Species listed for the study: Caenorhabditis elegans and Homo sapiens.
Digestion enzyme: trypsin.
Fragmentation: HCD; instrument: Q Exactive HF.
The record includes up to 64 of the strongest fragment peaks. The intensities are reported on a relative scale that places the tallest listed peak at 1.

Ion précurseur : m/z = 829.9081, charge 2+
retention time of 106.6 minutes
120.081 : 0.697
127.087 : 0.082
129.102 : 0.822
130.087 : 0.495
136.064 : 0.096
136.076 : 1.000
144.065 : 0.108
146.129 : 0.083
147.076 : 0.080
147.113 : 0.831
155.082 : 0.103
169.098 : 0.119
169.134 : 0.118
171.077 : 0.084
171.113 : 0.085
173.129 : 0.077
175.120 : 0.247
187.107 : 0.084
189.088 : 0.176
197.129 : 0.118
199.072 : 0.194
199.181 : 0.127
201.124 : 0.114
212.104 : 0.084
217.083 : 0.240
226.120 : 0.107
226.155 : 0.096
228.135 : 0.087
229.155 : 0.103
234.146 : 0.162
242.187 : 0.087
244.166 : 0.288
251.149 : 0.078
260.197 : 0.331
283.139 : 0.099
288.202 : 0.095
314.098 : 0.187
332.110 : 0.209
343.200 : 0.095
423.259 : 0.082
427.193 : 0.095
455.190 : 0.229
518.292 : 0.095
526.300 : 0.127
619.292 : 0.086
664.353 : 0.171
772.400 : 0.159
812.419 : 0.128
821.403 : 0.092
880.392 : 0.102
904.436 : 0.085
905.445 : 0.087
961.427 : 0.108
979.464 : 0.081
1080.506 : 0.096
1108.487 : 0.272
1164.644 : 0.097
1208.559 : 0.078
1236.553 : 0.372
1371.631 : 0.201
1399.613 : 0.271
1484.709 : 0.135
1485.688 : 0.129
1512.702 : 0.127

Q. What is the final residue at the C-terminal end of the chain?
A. Lysine (K)

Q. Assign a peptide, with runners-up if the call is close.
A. DTDYTQRVEQYLK
Estimated confidence: 0.99
Next best: none found

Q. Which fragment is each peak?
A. 147.113 y1 | 260.197 y2 | 423.259 y3 | 1164.644 y9 | 664.353 y10++ | 772.400 y12++ | 217.083 b2 | 332.110 b3 | 880.392 b7 | 979.464 b8 | 1108.487 b9 | 1236.553 b10 | 1399.613 b11 | 1512.702 b12 | 129.102 y1-H2O | 130.087 y1-NH3 | 242.187 y2-H2O | 199.072 b2-H2O | 314.098 b3-H2O | 961.427 b8-H2O | 189.088 a2 | 1080.506 a9 | 1208.559 a10 | 1484.709 a12 | 821.403 prec-NH3++ | 136.076 immonium Y

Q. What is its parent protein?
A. Cytoplasmic aconitate hydratase (aco-1, Q23500, Caenorhabditis elegans), residues 325 to 337.

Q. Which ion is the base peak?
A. m/z 136.076 is labelled immonium Y, which refers to the immonium ion of tyrosine.

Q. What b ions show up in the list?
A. b2, b3, b7, b8, b9, b10, b11 and b12.